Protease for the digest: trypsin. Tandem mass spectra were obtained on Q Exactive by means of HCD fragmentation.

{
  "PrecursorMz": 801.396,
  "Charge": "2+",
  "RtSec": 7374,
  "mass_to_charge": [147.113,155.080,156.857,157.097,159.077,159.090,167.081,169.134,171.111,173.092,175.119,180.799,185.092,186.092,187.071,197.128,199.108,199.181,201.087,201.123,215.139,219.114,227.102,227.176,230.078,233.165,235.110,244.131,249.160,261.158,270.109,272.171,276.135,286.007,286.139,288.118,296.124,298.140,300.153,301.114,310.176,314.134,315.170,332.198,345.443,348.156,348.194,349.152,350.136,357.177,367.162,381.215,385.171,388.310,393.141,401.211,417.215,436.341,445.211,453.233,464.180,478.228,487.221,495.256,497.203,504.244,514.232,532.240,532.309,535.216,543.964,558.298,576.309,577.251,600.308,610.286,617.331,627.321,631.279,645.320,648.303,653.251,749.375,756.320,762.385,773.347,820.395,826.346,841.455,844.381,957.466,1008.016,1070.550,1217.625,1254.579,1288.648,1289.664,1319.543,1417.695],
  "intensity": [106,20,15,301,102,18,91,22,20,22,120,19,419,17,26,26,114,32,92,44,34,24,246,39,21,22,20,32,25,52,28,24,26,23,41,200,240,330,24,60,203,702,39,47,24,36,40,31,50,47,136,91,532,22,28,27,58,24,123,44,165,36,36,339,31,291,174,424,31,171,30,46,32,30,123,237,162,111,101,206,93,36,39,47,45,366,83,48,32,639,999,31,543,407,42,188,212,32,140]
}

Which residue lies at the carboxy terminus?
K = lysine.

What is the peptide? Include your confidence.
SPEAFILAYDNAYK
P(correct): 99%

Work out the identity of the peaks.
147.113,y1
310.176,y2
381.215,y3
495.256,y4
610.286,y5
773.347,y6
844.381,y7
957.466,y8
1070.550,y9
1217.625,y10
1288.648,y11
1417.695,y12
185.092,b2
314.134,b3
385.171,b4
532.240,b5
645.320,b6
478.228,y4-NH3
756.320,y6-NH3
600.308,y10-H2O²⁺
167.081,b2-H2O
296.124,b3-H2O
367.162,b4-H2O
514.232,b5-H2O
157.097,a2
286.139,a3
357.177,a4
504.244,a5
617.331,a6
173.092,internal-EA-CO
199.108,internal-PE-CO
199.181,internal-IL-CO
201.087,internal-EA
219.114,internal-AF
227.102,internal-PE
227.176,internal-IL
230.078,internal-DN
233.165,internal-FI-CO
261.158,internal-FI
298.140,internal-PEA
301.114,internal-DNA
332.198,internal-AFI
348.156,internal-EAF
348.194,internal-LAY
349.152,internal-NAY
350.136,internal-AYD
393.141,internal-YDN
445.211,internal-PEAF
464.180,internal-AYDN

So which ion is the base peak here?
At m/z 957.466: y8, corresponding to the last 8 residues (LAYDNAYK), charge 1+.

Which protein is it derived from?
Methanol:corrinoid methyltransferase (MMINT_05920, R9T8H8, Methanomassiliicoccus intestinalis), residues 370 to 383 (other genes whose proteins hold it: 1).